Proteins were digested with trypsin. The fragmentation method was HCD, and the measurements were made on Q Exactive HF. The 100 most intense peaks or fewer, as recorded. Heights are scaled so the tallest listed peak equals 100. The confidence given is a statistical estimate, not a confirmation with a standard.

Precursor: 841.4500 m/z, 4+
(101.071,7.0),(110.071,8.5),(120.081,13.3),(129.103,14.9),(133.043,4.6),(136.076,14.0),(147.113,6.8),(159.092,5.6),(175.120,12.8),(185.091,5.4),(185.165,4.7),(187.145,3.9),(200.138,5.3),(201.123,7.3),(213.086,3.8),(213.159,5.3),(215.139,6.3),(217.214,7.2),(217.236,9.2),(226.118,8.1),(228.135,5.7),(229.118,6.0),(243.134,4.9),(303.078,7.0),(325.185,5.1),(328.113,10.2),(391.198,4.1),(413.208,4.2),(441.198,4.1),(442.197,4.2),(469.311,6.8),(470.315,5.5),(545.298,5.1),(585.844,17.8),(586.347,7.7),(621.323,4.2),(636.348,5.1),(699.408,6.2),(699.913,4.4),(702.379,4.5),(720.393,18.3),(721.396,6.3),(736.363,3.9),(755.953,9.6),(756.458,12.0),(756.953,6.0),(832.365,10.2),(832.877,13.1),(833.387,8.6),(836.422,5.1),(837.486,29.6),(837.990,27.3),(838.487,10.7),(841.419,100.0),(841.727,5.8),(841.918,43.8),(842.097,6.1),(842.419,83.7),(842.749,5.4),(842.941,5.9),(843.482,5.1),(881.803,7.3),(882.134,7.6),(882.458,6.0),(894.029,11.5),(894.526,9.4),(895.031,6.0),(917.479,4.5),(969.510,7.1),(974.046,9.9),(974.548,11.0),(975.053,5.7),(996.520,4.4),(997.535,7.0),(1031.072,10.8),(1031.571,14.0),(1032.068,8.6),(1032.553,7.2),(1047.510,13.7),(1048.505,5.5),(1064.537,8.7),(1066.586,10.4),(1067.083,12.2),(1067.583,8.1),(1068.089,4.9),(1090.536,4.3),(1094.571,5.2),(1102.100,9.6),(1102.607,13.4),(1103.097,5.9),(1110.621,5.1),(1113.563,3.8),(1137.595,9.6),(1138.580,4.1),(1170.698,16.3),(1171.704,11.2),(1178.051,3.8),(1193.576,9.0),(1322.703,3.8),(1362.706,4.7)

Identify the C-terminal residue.
Arginine, written R.

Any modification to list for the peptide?
Yes, as follows: carbamidomethylation on C14.

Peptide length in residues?
Residue count: 29.

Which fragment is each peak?
y1 +R at 175.120; y10 at 1170.698; y10^2 at 585.844; y12^2 +NI at 699.408; y13^2 +L at 755.953; y14^2 +Y at 837.486; y15^2 +I at 894.029; y16^2 +C[Carbamidomethyl] at 974.046; y17^2 +N at 1031.072; y18^2 +A at 1066.586; y19^2 +A at 1102.100; y23^3 at 881.803; b5 at 621.323; b6 +V at 720.393; b9 +PDD at 1047.510; b6-H2O at 702.379; int(PDD) at 328.113; int(YLN) at 391.198; int(PDDI) at 441.198; H immonium at 110.071; C(cam) immonium at 133.043; Y immonium at 136.076; y10^2+i at 586.347; y12^2+i at 699.913; b6+i at 721.396; y13^2+i at 756.458; y13^2+2i at 756.953; y14^2+i at 837.990; y14^2+2i at 838.487; y23^3+i at 882.134; y15^2+i at 894.526; y15^2+2i at 895.031; y16^2+i at 974.548; y16^2+2i at 975.053; y17^2+i at 1031.571; y17^2+2i at 1032.068; b9+i at 1048.505; y18^2+i at 1067.083; y18^2+2i at 1067.583; y18^2+3i at 1068.089; y19^2+i at 1102.607; y10+i at 1171.704

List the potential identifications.
1) YDKLTVPDDIAANC[Carbamidomethyl]IYLNIPNKGHVLLHR	99%